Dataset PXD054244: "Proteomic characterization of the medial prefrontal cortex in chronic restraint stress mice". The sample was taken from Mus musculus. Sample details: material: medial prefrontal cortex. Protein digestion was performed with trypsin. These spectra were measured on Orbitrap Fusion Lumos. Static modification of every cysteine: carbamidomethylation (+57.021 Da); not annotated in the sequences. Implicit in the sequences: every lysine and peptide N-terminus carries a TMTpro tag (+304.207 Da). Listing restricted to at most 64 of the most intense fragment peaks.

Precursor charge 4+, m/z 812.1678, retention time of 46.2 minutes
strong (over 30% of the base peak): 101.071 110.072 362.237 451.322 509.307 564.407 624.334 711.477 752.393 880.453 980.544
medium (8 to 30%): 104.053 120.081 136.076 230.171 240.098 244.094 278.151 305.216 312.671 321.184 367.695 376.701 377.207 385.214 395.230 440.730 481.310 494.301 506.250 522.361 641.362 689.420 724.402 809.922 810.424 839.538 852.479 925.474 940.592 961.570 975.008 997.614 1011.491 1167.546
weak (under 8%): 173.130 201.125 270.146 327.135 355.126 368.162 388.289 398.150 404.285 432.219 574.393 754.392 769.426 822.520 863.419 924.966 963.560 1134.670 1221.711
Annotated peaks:
  451.322 y1
  564.407 y2
  711.477 y3
  839.538 y4
  940.592 y5
  997.614 y6
  1134.670 y7
  1221.711 y8
  809.922 y11²⁺
  924.966 y13²⁺
  362.237 b1
  509.307 b2
  624.334 b3
  752.393 b4
  880.453 b5
  1011.491 b6
  822.520 y4-NH3
  863.419 b5-NH3
  1167.546 b8-H2O
  481.310 a2
  724.402 a4
  173.130 int SL-CO
  201.125 int SL
  244.094 int DQ
  398.150 int EHM
  101.071 immonium Q
  104.053 immonium M
  110.072 immonium H
  120.081 immonium F
  305.216 intact tag
  810.424 y11²⁺ isotope
  925.474 y13²⁺ isotope
Top candidate: GFDQQMSSLVTEHMESHGTQFLK - 0.99
Elemental formula: C129[13C]14H223N33[15N]4O44S2; Calculated monoisotopic mass: 3244.6142 Da; Precursor mass error: +8.6 ppm; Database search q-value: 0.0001; Source protein: Thioredoxin reductase 2, mitochondrial (Txnrd2, Q9JLT4); Measured neutral mass: 3244.642 Da